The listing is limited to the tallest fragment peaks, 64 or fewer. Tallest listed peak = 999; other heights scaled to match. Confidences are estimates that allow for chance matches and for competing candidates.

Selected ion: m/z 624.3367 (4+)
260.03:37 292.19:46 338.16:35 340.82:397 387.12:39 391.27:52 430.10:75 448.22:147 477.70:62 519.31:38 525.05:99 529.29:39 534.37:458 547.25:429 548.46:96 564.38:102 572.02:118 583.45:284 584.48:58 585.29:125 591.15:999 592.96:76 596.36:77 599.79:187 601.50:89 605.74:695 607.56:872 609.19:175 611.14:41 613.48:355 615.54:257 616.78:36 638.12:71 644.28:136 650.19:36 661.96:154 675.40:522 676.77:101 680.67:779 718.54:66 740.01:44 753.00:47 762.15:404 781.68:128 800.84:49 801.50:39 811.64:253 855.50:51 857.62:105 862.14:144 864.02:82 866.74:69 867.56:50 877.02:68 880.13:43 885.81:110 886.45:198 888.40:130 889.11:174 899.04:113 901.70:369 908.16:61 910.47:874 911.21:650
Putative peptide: (+229.16)-MSVQPTVSLGGFEITPPVVLR plus a calcium ion in place of two protons (+37.947 Da), site not determined (90%)
Precursor neutral mass: 2493.318 Da
What each peak is:
340.82: y6^2+
448.22: b2
519.31: a3
529.29: b3-H2O
547.25: b3
583.45: y5
584.48: y5 isotope
615.54: b10^2+
644.28: b11^2+
661.96: y12^2+
675.40: b4
680.67: y6
718.54: y13^2+
762.15: y14^2+
781.68: y7
811.64: y15^2+
855.50: b6-H2O
857.62: b14^2+
862.14: y16^2+
899.04: b15-H2O^2+
908.16: b15^2+
910.47: y17^2+

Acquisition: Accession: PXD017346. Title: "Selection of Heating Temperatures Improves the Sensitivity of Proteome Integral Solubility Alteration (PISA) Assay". The biological material was derived from Homo sapiens. Sample conditions: material: cell line lysate. The protease used was trypsin. Recorded with CID fragmentation (instrument: Orbitrap Fusion). The fragment scans are low resolution (about ±0.5 m/z).